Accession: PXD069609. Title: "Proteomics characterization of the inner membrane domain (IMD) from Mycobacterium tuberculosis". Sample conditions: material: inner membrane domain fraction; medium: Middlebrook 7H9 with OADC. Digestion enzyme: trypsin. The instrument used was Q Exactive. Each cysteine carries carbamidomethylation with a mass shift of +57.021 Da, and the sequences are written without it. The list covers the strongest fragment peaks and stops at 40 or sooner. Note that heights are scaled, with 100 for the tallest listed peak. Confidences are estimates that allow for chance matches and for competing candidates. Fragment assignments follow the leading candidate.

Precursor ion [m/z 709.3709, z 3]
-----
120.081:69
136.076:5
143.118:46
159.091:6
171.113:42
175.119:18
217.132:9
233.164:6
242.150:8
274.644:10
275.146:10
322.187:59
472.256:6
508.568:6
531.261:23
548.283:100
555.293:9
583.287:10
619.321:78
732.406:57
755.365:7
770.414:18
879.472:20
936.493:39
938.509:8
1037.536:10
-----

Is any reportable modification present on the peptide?
None.

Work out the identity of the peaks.
immonium F 120.081, a2 143.118, b2 171.113, y1 175.119, b3 242.150, y4^2 274.644, y2 322.187, int PFNL 472.256, y4-NH3 531.261, y4 548.283, y5 619.321, y6 732.406, b8 770.414, y7 879.472, y8 936.493, y9 1037.536

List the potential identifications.
- AVAGPFNLFATTGFLAPEFR, probability 0.99

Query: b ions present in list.
b2, b3 and b8.

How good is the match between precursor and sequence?
The mass error is -4.1 ppm, as the calculated m/z is 709.3738.

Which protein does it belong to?
Uncharacterized protein Rv2237 (Rv2237, P9WLH1), residues 180 to 199.